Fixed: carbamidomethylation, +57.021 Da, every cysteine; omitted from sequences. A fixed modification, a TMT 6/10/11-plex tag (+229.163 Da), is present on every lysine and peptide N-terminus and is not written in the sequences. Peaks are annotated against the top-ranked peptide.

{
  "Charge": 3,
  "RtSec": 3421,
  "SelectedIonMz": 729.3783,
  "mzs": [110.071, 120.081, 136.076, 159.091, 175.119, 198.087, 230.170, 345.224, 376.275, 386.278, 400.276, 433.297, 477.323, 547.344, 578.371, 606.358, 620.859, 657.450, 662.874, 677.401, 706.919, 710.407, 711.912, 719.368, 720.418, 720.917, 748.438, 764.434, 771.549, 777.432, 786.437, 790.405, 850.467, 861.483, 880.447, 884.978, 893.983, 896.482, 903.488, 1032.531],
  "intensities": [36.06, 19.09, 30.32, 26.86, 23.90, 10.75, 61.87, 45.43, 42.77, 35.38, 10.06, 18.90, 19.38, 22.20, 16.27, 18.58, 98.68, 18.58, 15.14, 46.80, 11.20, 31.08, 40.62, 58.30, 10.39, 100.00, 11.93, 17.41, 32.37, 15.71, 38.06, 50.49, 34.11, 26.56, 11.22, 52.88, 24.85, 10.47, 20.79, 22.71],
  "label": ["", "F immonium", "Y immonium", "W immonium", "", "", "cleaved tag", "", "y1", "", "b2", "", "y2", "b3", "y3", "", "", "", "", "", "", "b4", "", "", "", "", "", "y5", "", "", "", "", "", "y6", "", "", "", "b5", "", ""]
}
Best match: VAFYWEGNEPGETTK (prob. 99%)
Mass error: +1.5 ppm; Explained intensity: 27%; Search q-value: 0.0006; Order not fixed by the main ion series: V1-A2, E6-E9, G11-E12

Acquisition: Species: Mus musculus. Digestion of the proteins employed trypsin. Instrument: Orbitrap Exploris 240; fragmentation: HCD.